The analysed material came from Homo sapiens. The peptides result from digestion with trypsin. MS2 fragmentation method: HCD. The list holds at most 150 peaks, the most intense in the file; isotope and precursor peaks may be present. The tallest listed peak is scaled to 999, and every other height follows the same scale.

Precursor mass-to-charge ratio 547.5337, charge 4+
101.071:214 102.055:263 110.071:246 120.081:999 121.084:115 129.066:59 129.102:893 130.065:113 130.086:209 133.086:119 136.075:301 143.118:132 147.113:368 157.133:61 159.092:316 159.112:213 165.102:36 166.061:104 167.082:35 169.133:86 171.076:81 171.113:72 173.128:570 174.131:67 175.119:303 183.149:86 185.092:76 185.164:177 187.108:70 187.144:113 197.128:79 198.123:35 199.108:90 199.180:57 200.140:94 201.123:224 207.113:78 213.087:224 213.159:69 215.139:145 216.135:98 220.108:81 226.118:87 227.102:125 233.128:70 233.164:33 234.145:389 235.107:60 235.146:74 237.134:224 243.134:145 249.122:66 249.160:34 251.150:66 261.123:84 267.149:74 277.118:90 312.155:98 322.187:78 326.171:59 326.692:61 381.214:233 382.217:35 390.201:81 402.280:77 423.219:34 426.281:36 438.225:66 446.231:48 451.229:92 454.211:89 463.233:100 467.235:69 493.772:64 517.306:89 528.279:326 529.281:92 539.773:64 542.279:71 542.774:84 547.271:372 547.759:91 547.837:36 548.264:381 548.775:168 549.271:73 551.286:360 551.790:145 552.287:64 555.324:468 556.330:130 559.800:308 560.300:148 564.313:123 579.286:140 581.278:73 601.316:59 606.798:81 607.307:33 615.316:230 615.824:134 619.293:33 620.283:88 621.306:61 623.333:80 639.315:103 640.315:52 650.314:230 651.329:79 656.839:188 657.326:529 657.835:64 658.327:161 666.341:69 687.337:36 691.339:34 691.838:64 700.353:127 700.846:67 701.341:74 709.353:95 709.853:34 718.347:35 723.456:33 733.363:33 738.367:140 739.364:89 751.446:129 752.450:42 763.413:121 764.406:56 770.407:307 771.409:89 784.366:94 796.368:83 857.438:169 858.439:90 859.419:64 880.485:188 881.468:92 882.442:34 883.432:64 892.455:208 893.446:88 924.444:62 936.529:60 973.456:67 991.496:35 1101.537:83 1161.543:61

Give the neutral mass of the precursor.
Computed: 2186.106 Da. Method: (m/z − 1.00728) × 4.

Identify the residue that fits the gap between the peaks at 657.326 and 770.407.
The gap amounts to 113.081; the matching residue is leucine or isoleucine (L/I) at residue mass 113.084.

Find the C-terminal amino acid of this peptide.
Lysine [K].

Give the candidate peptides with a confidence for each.
#1 KNITRPFEDQTSLEFFSK	99%

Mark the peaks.
imm. Q = 101.07 | imm. E = 102.06 | imm. F = 120.08 | imm. F isotope = 121.08 | y1-18 = 129.10 | y1-17 = 130.09 | y1 = 147.11 | y2-18 = 216.14 | b2-17 = 226.12 | y2 = 234.15 | y2 isotope = 235.15 | y3 = 381.21 | y3 isotope = 382.22 | int(LEF) = 390.20 | b8^2 = 493.77 | y4 = 528.28 | y4 isotope = 529.28 | b9-18^2 = 542.28 | b9-17^2 = 542.77 | b9^2 = 551.29 | b9^2 isotope = 551.79 | b9^2 2nd isotope = 552.29 | b10-17^2 = 606.80 | b10^2 = 615.32 | y5-18 = 639.32 | y5-18 isotope = 640.32 | b11-18^2 = 656.84 | y5 = 657.33 | y5 isotope = 658.33 | b12-18^2 = 700.35 | b12-17^2 = 700.85 | b12^2 = 709.35 | b12^2 isotope = 709.85 | y6 = 770.41 | y6 isotope = 771.41 | y7 = 857.44 | y7 isotope = 858.44

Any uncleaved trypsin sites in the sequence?
The enzyme failed to cut after K1, giving a count of 1.